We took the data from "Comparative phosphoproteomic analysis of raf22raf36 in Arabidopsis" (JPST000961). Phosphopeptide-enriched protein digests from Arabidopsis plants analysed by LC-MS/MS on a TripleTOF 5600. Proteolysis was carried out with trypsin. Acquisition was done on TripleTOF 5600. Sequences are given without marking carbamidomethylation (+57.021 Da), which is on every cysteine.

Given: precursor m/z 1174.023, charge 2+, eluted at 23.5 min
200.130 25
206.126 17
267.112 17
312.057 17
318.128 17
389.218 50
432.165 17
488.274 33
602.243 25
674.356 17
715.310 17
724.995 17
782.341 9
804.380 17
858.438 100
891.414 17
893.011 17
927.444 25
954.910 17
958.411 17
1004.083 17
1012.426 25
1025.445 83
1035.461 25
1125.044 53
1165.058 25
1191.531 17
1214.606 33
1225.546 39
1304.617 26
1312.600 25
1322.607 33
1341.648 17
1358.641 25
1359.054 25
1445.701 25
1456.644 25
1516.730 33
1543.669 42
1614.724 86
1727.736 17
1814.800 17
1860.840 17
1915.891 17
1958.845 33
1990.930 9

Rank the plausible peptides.
NTSETSIASGSSSIS(ph)PSGEVNQK [0.95]

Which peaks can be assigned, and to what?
{"y3": 389.22, "b4": 432.17, "y4": 488.27, "b6-H2O": 602.24, "y6": 674.36, "b8": 804.38, "y8": 858.44, "b9": 891.41, "y9-H3PO4": 927.44, "y9": 1025.45, "b11": 1035.46, "parent-H3PO4^2": 1125.04, "b13-H2O": 1191.53, "y12-H3PO4": 1214.61, "y11": 1225.55, "b14-H2O": 1304.62, "y12": 1312.60, "b14": 1322.61, "y14-H3PO4": 1358.64, "y15-H3PO4": 1445.70, "y14": 1456.64, "y16-H3PO4": 1516.73, "y15": 1543.67, "y16": 1614.72, "y18": 1814.80, "b20-H3PO4": 1860.84, "y19": 1915.89, "b20": 1958.85}

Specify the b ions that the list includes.
b4, b8, b9, b11, b14 and b20.